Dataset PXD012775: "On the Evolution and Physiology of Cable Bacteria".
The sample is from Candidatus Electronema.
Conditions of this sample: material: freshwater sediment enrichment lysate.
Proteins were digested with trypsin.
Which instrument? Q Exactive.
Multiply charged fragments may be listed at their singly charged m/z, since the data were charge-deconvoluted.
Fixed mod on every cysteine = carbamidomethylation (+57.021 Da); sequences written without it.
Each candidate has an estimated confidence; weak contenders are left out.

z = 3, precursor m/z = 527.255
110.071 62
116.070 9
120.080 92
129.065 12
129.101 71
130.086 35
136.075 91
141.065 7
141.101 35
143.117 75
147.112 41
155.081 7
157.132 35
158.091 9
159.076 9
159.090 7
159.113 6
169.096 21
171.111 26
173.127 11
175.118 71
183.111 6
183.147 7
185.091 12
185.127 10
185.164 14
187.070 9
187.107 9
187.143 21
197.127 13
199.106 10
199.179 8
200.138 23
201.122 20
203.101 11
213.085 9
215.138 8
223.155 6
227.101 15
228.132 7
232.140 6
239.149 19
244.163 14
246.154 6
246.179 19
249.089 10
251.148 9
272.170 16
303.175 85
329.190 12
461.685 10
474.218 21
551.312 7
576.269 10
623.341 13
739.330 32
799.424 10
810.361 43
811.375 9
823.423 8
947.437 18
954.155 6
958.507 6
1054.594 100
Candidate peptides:
1) GLM[Oxidation]TTIHAYTGDQR, 99%
Modified residues: oxidation on M3
Calculated mass: 1578.7460 Da
Matched intensity: 38%
Bonds covered: 7 of 13
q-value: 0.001
Protein: Glyceraldehyde-3-phosphate dehydrogenase (CDV28_14122, A0A521FZ80)
Protein positions: 177-190
Observed mass: 1578.743 Da
Peak labels: 175.118 y1; 303.175 y2; 576.269 y5; 739.330 y6; 810.361 y7; 947.437 y8; 474.218 y8²⁺; 171.111 b2; 158.091 y1-NH3; 143.117 a2; 110.071 immonium H; 136.075 immonium Y